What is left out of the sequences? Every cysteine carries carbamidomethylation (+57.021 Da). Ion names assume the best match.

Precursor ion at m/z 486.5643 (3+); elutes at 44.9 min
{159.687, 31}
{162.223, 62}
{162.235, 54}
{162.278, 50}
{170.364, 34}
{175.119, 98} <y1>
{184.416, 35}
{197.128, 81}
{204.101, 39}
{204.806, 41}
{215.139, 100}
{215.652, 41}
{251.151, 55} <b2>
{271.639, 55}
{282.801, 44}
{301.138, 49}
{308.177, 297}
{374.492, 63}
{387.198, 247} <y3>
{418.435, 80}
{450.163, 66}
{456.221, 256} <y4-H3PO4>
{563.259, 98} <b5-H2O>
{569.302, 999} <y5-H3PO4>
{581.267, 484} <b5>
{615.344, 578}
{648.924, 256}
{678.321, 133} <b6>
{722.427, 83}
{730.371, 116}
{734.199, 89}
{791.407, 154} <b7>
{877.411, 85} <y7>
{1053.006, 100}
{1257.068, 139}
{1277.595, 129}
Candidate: LHSQDPLIS[Phospho]PDR
P(correct): 0.99
Chemical formula: C59H97N18O23P
Precursor error: -0.1 ppm
Explained intensity: 49%
Cleavages seen: 6 of 11
Protein match: Protein shisa-6 isoform X1 (shisa6, A0A6P6QIF6)

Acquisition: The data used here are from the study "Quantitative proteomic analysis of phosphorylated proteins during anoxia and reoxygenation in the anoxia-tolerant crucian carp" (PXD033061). The sample comes from Carassius carassius. Recorded for this sample: material: brain; extract: phosphopeptides (TiO2 enrichment). The digesting enzyme was trypsin. Source instrument: Q Exactive.